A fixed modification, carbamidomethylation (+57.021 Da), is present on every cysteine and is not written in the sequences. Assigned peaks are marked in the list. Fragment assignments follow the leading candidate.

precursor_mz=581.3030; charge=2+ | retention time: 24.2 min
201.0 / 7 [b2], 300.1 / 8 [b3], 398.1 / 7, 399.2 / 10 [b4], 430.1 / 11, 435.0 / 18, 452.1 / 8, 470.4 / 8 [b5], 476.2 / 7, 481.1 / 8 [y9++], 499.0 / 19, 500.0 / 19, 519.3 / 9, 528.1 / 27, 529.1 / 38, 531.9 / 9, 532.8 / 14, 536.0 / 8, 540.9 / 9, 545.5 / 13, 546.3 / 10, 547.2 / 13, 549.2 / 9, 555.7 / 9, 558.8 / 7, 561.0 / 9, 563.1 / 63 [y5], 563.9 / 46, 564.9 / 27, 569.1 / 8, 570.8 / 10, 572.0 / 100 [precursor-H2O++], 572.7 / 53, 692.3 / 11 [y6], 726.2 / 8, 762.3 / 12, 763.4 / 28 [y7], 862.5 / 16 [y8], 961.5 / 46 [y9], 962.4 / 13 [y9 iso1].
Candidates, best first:
1. TVVVAEEEGTK: 0.99
Elemental formula: C49H84N12O20
Monoisotopic mass: 1160.5925 Da
Intensity explained: 42%
Bond coverage: 5 of 10
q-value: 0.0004
Observed mass: 1160.591 Da
Order taken from the database: T1-V2, E7-K11

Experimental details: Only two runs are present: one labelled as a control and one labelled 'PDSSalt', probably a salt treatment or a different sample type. The protease here was trypsin. Frag. method: CID. Expect fragment mass errors of up to 0.5 m/z.